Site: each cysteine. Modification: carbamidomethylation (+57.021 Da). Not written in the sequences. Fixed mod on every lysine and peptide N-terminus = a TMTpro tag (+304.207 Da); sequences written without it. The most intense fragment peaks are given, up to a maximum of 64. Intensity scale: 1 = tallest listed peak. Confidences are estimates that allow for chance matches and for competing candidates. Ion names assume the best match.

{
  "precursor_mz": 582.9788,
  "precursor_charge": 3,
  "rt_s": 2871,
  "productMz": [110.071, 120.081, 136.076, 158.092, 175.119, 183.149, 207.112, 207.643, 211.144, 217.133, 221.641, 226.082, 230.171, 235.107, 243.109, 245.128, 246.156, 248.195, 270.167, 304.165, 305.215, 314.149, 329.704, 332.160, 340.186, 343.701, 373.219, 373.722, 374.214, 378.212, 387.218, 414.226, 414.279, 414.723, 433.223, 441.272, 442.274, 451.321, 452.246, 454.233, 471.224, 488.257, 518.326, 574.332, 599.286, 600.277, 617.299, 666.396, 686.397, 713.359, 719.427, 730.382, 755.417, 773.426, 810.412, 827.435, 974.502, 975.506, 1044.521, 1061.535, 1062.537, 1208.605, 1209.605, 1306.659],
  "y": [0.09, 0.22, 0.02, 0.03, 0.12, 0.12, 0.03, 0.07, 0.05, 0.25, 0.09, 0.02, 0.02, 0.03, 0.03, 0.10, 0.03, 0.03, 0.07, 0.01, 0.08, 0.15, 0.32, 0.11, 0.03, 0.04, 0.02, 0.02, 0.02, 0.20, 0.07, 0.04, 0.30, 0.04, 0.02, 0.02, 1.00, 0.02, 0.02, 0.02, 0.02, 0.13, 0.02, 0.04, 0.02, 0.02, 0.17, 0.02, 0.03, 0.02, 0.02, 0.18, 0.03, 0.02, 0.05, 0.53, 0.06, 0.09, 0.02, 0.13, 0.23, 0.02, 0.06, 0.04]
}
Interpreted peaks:
175.12 y1 +R
246.16 y2 +A
374.21 y3 +Q
488.26 y4 +N
617.30 y5 +E
730.38 y6 +L
827.44 y7 +P
414.23 y7++
974.50 y8 +F
1061.54 y9 +S
1208.61 y10 +F
442.27 b1 +H
221.64 b1++
270.17 b2++ +P
686.40 b3 +F
343.70 b3++
773.43 b4 +S
387.22 b4++
158.09 y1-NH3
471.22 y4-NH3
599.29 y5-H2O
600.28 y5-NH3
713.36 y6-NH3
810.41 y7-NH3
1044.52 y9-NH3
755.42 b4-H2O
378.21 b4-H2O++
414.28 a1
183.15 PL-CO internal
207.11 FS-CO internal
211.14 PL internal
217.13 PF-CO internal
235.11 FS internal
243.11 NQ internal
245.13 PF internal
314.15 PFS-H2O internal
332.16 PFS internal
340.19 PLE internal
110.07 imm H
120.08 imm F
305.22 cleaved tag
Call: HPFSFPLENQAR [99%]
PTMs: only the fixed ones | Calculated mass: 1745.9174 Da | Share of listed intensity explained: 80% | Cleavages seen: 11 of 11 | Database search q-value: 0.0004 | Source protein: Myb-binding protein 1A (MYBBP1A, Q9BQG0) | Position in protein: 499-510 | Species: Homo sapiens | Observed mass: 1745.915 Da

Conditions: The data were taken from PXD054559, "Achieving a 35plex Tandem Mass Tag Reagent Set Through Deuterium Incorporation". The biological material was derived from Homo sapiens. The sample: material: cells. Digestion enzyme: trypsin. Fragmentation was done with HCD.